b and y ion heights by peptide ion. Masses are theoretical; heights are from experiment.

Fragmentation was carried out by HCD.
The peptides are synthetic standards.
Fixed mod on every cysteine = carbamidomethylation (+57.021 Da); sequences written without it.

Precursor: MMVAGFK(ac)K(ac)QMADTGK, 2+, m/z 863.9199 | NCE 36
147.1128|11 [y1] 204.1343|22 [y2] 263.0883|100 [b2] 305.1819|35 [y3]
362.1566|21 [b3] 420.2089|19 [y4] 433.1938|3 [b4] 490.2152|4 [b5]
491.2460|25 [y5] 622.2865|25 [y6] 750.3451|18 [y7] 920.4506|27 [y8]
1090.5562|12 [y9] 1237.6245|5 [y10] 1294.6460|12 [y11] 1365.6831|9 [y12]

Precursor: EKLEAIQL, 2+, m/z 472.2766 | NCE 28
132.1019|100 [y1] 258.1448|16 [b2] 260.1605|61 [y2] 342.7000|4 [b6^2+]
371.2289|24 [b3] 373.2445|4 [y3] 406.7292|4 [b7^2+] 444.2816|4 [y4]
500.2715|21 [b4] 571.3086|83 [b5] 684.3926|86 [b6] 812.4512|34 [b7]
814.5033|1 [y7]

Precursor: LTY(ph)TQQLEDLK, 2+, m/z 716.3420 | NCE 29
147.1128|21 [y1] 215.1390|42 [b2] 260.1969|41 [y2] 375.2238|30 [y3]
458.1687|22 [b3] 487.7613|1 [y8^2+] 504.2664|34 [y4] 559.2164|15 [b4]
609.2761|3 [y9^2+] 617.3505|44 [y5] 659.8000|60 [y10^2+] 687.2750|11 [b5]
745.4091|35 [y6] 815.3335|18 [b6] 873.4677|32 [y7] 928.4176|7 [b7]
974.5153|85 [y8] 1057.4602|1 [b8] 1172.4871|11 [b9] 1217.5449|100 [y9]
1318.5927|24 [y10]